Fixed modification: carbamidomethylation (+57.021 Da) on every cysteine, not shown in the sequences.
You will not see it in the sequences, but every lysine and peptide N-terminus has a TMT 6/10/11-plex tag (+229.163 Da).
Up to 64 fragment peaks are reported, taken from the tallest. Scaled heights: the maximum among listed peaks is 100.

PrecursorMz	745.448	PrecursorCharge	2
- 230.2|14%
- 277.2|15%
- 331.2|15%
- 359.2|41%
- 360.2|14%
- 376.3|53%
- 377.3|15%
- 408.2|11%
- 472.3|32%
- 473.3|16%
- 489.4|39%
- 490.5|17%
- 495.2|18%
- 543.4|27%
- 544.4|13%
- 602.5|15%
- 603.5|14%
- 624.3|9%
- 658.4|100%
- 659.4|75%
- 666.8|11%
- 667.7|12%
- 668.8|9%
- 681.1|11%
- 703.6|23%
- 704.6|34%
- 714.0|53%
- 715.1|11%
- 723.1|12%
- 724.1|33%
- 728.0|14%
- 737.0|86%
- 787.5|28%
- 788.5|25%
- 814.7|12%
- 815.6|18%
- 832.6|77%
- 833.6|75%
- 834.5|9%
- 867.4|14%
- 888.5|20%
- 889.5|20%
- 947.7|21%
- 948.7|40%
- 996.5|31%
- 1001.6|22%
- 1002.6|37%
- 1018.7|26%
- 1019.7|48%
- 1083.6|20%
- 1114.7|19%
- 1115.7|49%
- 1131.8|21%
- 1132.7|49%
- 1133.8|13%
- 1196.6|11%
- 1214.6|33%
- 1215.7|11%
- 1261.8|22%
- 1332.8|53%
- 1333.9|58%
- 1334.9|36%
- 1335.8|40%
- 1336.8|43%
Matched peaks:
y1 +K: 376.3
y2 +L: 489.4
y3 +L: 602.5
y4 +T: 703.6
y5 +E: 832.6
y6 +D: 947.7
y7 +A: 1018.7
y8 +L: 1131.8
b1 +Q[Deamidated]: 359.2
b2 +L: 472.3
b3 +A: 543.4
b4 +D: 658.4
b5 +E: 787.5
b6 +T: 888.5
b7 +L: 1001.6
b8 +L: 1114.7
y5-NH3: 815.6
a1: 331.2
b1 isotope: 360.2
y1 isotope: 377.3
y2 isotope: 490.5
b3 isotope: 544.4
Top candidate: Q[Deamidated]LADETLLK
P(correct): 99%
PTMs: deamidation on Q1 | Formula: C61[13C]8H118N12[15N]2O21 | Calculated mass: 1488.8805 Da | Cleavages seen: 8 of 8 | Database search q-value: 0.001 | Protein's organism: Homo sapiens | Observed mass: 1488.881 Da

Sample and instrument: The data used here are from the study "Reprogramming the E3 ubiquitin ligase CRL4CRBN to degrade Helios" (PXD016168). Sample from Homo sapiens. Recorded for this sample: run type: fraction series; strain: Jurkat; material: cells; health: T-cell acute lymphoblastic leukemia cell line; time: 4 hours; tmt channels: vehicle (DMSO) x3, ALV1 1 µM, ALV2 1 µM; fraction: 16. Enzymatic digestion was performed using trypsin. The measurements used Orbitrap Fusion Lumos as the mass spectrometer and CID for fragmentation. Expect fragment mass errors of up to 0.5 m/z.